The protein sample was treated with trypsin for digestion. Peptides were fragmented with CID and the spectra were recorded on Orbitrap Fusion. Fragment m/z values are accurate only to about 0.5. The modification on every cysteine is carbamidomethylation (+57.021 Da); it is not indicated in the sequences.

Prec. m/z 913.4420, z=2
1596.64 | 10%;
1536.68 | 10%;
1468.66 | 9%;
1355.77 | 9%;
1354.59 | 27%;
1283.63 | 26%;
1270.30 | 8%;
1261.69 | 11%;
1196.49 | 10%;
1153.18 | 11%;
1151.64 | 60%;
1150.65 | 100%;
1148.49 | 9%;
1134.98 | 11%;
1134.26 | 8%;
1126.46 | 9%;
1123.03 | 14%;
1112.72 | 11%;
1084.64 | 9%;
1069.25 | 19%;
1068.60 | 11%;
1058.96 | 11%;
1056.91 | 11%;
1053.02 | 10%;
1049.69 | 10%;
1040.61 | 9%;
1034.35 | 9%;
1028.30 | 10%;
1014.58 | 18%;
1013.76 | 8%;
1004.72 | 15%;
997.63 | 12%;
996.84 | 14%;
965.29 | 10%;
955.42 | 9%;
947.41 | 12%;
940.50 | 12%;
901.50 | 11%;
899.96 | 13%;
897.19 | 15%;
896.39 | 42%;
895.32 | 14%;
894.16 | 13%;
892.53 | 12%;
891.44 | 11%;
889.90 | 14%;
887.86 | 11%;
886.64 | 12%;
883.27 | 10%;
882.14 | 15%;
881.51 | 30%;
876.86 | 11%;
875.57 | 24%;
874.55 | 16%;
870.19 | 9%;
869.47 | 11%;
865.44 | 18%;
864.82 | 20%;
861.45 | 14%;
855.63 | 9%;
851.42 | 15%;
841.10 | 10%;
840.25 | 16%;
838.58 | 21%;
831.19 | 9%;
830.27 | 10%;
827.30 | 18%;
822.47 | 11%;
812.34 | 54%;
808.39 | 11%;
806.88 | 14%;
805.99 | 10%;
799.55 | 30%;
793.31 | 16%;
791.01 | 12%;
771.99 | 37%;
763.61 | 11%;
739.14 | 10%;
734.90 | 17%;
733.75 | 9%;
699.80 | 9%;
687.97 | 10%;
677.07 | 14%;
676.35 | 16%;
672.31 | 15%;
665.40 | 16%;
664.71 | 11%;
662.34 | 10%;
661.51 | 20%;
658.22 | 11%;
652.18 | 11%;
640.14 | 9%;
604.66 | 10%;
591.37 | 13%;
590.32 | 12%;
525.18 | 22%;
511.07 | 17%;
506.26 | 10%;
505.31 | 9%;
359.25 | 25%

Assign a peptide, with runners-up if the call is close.
TQELGM(ox)PLQFNNFRD (near certain)

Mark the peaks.
  359.25 b3
  665.40 y5
  676.35 b6
  812.34 y6
  869.47 b8-NH3
  940.50 y7
  1014.58 b9
  1150.65 y9
  1151.64 y9 M+1
  1354.59 y11
  1355.77 y11 M+1

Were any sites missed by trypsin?
1 skipped, after R14.

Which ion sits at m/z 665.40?
m/z 665.40 corresponds to y5, i.e. the last 5 residues (NNFRD), charge 1+.